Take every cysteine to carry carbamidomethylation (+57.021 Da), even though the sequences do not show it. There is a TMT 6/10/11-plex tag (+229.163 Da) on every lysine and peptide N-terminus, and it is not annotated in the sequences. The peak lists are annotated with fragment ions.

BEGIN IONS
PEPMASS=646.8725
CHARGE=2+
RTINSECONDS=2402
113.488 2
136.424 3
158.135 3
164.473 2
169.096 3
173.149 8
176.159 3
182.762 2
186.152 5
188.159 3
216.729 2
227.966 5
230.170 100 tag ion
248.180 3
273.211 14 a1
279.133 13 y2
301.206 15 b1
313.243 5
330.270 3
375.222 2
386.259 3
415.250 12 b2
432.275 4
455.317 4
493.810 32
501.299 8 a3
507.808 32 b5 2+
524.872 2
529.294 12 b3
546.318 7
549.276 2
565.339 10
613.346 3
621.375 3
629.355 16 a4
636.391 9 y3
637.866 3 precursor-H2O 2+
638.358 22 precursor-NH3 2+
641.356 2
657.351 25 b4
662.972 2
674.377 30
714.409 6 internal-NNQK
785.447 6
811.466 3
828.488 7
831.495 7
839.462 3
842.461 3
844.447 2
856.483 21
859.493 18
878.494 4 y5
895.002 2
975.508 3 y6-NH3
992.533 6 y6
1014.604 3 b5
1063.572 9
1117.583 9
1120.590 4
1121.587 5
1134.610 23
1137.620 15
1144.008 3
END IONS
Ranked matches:
- ANNQKPY | 90%
Mods: only the fixed ones
Chemical formula: C52[13C]8H95N13[15N]2O16
Calculated monoisotopic mass: 1291.7290 Da
Bond coverage: 5 of 6
Termini: one end was not made by the enzyme
Stretches of unproven order: P6-Y7

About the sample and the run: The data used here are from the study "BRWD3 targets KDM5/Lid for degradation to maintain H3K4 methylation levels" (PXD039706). The sample originates from Drosophila melanogaster. Recorded for this sample: material: embryos; time: 18-24 h after egg laying; extract: anti-HA immunoprecipitation; mixed conditions: BRWD3-HA IP and Oregon-R control IP, 3 replicates each. Proteins were cut into peptides with trypsin. The instrument was Orbitrap Fusion, and the fragmentation method was HCD.